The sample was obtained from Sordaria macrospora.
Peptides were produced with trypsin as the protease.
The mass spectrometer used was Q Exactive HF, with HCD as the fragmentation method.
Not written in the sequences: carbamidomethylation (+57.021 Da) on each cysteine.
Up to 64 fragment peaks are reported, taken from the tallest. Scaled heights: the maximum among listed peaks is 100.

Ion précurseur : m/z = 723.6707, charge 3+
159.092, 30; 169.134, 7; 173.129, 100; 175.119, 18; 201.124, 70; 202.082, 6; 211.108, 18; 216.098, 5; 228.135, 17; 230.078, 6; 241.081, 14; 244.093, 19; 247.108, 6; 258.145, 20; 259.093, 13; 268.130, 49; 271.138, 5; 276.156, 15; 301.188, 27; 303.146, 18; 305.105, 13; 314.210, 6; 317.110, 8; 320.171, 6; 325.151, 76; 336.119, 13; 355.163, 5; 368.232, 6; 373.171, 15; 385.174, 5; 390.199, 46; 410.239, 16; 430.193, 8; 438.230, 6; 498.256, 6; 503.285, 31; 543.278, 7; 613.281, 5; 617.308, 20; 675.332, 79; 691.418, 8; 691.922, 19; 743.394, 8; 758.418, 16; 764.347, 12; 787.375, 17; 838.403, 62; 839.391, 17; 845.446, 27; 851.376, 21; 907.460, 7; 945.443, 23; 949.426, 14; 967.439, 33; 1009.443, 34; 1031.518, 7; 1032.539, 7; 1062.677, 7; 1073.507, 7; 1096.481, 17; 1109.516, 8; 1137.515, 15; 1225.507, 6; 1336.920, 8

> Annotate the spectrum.
173.129 → a2
201.124 → b2
202.082 → int SN
216.098 → int NE-CO
228.135 → int NL
230.078 → int DN
241.081 → int EE-H2O
244.093 → int NE
258.145 → y2-H2O
259.093 → int EE
276.156 → y2
314.210 → b3
317.110 → int SDN
336.119 → int YGD
373.171 → y3-NH3
390.199 → y3
430.193 → int LSDN
498.256 → b5-H2O
503.285 → y4
613.281 → b6-NH3
675.332 → y6
743.394 → b7
838.403 → y7
949.426 → y8-H2O
967.439 → y8
1073.507 → b10
1096.481 → y9

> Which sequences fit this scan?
{"SLLSDNLSNEEEYGDINEK": 0.99}